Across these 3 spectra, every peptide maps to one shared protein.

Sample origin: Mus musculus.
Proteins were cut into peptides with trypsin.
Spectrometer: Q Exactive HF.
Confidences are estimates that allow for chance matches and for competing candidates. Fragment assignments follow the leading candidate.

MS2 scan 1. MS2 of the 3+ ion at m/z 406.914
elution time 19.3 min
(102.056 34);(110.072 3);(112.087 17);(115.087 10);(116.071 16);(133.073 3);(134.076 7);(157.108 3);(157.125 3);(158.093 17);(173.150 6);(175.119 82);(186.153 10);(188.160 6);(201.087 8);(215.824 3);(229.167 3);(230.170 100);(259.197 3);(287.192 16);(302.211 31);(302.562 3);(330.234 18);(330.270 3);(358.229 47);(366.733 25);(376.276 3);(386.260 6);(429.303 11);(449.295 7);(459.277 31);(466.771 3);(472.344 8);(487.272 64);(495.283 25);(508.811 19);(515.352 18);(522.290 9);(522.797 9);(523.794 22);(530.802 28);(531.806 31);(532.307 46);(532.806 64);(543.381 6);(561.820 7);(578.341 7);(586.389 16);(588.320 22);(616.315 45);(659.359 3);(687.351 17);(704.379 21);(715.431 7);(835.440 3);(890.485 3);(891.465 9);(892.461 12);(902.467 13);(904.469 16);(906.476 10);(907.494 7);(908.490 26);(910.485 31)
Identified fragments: whole tag at 230.17 | y1 at 175.12 | b3 at 487.27 | b2 at 358.23 | b4 at 616.32 | immonium E at 102.06 | y3 2+ at 302.21 | a3 at 459.28 | y4 2+ at 366.73 | a4 at 588.32 | y2-NH3 at 515.35 | a2 at 330.23 | y1-NH3 at 158.09 | immonium R-NH3 at 112.09 | b5 at 687.35 | y3-NH3 at 586.39 | b1 at 287.19 | y4-NH3 at 715.43 | a5 at 659.36 | a1 at 259.20 | y1-H2O at 157.11 | y6 2+ at 466.77
Call: [TMT6plex]-GAEEAK[TMT6plex]R (0.99)

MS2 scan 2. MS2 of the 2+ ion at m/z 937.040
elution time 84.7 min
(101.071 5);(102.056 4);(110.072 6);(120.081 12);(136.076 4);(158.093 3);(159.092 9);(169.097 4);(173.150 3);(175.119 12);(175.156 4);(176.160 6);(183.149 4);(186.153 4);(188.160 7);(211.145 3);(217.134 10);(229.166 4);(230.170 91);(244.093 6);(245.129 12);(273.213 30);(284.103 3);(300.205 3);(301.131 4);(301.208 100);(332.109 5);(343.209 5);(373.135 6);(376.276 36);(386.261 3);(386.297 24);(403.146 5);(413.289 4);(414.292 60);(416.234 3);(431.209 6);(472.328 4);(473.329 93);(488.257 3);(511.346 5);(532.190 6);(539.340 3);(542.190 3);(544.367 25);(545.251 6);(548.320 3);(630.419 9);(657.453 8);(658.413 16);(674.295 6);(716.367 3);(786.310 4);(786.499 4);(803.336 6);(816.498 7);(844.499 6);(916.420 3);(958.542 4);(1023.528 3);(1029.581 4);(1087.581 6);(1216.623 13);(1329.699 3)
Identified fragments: b1 at 301.21 | y2 at 473.33 | whole tag at 230.17 | b2 at 414.29 | y1 at 376.28 | a1 at 273.21 | y3 at 544.37 | a2 at 386.30 | b4 at 658.41 | b8 at 1216.62 | internal PF at 245.13 | immonium F at 120.08 | internal PF-CO at 217.13 | a4 at 630.42 | immonium W at 159.09 | y4 at 657.45 | a5 at 816.50 | internal NE at 244.09 | internal PFWNEE at 803.34 | internal PFWNE at 674.30 | b5 at 844.50 | b7 at 1087.58 | internal PFW at 431.21 | internal NEE at 373.14 | internal PFWN at 545.25 | b3 at 511.35 | y7 at 1029.58 | b6 at 958.54 | internal WN at 301.13 | internal LP-CO at 183.15 | internal AP at 169.10 | y5 at 786.50 | immonium E at 102.06 | internal LP at 211.15 | b9 at 1329.70
Call: [TMT6plex]-ALPFWNEEIAPK[TMT6plex] (0.99)

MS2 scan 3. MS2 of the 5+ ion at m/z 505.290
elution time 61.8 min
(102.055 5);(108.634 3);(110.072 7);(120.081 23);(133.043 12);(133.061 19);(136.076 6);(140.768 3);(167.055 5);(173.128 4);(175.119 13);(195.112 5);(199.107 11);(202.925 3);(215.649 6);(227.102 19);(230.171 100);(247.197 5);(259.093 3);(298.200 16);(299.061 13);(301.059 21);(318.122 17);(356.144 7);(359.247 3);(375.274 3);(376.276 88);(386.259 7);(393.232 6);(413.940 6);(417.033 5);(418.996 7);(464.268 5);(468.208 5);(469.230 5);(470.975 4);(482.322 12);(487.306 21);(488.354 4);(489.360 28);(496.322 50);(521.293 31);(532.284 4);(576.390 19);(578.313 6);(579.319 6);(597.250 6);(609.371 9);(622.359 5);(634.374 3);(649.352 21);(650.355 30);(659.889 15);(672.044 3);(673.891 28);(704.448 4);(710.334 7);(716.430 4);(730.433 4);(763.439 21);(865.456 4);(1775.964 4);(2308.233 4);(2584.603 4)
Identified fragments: whole tag at 230.17 | y1 at 376.28 | b5 2+ at 496.32 | b3 at 521.29 | y2 at 489.36 | b8 2+ at 673.89 | b5-H2O 2+ at 487.31 | y3 at 576.39 | immonium C(cam) at 133.04 | b7 2+ at 609.37 | internal PEE at 356.14 | b1 at 393.23 | immonium Y at 136.08 | b2 at 464.27 | immonium E at 102.06 | internal PEEL at 469.23 | b9 2+ at 730.43 | y7 2+ at 532.28 | y5 at 865.46 | y1-NH3 at 359.25 | b4 at 634.37
Call: [TMT6plex]-YAGLK[TMT6plex]PEELPTC[Carbamidomethyl]ESLK[TMT6plex] (0.99)

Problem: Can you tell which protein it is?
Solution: Phosphoglycerate mutase 2 (Pgam2, O70250).

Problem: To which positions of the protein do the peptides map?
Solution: GAEEAKR (34-40), YAGLKPEELPTCESLK (142-157), ALPFWNEEIAPK (163-174).

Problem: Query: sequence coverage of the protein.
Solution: 35/253 residues (14%).